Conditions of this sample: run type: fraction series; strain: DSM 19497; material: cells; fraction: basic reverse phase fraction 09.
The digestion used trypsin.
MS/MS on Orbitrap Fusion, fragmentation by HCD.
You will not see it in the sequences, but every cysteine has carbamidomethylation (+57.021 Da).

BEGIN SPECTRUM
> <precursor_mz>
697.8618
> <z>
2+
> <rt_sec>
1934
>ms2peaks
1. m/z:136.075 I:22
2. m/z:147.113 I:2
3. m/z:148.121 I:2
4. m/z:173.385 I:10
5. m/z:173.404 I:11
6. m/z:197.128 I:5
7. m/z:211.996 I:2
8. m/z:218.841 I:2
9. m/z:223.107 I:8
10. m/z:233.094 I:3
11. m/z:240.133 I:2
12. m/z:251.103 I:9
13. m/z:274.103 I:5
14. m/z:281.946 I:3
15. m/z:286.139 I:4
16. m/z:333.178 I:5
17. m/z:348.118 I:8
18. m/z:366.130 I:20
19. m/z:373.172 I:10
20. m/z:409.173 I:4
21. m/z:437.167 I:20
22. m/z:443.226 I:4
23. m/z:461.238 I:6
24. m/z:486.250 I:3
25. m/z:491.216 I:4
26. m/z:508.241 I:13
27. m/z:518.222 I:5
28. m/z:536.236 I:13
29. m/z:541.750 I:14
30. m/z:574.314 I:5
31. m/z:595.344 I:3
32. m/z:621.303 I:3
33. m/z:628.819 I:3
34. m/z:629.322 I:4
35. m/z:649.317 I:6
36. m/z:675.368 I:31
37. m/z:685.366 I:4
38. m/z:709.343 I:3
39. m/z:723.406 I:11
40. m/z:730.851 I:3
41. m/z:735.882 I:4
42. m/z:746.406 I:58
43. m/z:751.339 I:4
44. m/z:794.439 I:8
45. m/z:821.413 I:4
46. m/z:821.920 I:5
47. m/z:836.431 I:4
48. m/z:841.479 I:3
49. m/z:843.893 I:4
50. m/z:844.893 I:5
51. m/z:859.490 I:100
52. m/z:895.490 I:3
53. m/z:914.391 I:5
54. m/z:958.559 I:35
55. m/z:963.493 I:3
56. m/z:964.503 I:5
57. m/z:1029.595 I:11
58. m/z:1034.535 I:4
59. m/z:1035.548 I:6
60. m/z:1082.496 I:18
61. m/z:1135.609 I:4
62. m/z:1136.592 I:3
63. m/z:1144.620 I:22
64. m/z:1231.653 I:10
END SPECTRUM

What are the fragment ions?
136.075: Imm-Y
147.113: y1
223.107: a2
233.094: b2-H2O
251.103: b2
274.103: SDA internal
286.139: DAV internal
333.178: y3
348.118: b3-H2O
366.130: b3
373.172: SDAV internal
409.173: a4
437.167: b4
443.226: y4-H2O
461.238: y4
508.241: a5
518.222: b5-H2O
536.236: b5
649.317: b6
675.368: y6
746.406: y7
821.413: b8
841.479: y8-H2O
859.490: y8
958.559: y9
1029.595: y10
1144.620: y11
1231.653: y12

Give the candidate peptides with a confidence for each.
YSDAVLATLQDAK (very high)

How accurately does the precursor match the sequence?
Theoretical m/z 697.8617; mass error +0.1 ppm.

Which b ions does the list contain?
b2, b3, b4, b5, b6 and b8.